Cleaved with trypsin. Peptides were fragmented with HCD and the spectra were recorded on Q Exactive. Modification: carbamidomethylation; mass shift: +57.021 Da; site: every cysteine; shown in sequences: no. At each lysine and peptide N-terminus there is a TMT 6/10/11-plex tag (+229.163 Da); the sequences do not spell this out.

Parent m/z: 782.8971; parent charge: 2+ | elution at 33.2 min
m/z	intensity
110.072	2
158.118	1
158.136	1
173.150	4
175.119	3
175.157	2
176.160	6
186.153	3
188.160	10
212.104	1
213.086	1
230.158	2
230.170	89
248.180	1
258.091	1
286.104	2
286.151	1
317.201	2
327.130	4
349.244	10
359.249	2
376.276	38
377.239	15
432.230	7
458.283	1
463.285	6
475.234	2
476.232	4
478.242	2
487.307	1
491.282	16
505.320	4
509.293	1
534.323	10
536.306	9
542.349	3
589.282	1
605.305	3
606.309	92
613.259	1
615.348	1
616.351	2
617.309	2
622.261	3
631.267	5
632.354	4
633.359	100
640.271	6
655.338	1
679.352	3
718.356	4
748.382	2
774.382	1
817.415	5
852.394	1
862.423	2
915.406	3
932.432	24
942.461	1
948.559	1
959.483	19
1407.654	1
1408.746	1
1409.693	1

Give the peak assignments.
376.276 y1; 536.306 y2; 633.359 y3; 748.382 y4; 862.423 y5; 959.483 y6; 377.239 b1; 491.282 b2; 606.309 b3; 932.432 b6; 359.249 y1-NH3; 615.348 y3-H2O; 942.461 y6-NH3; 589.282 b3-NH3; 915.406 b6-NH3; 349.244 a1; 463.285 a2; 774.382 parent-NH3²⁺; 212.104 int. PN; 213.086 int. DP; 258.091 int. PC; 327.130 int. NDP; 230.170 intact tag

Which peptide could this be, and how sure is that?
FNDPNDPCK, probability 99%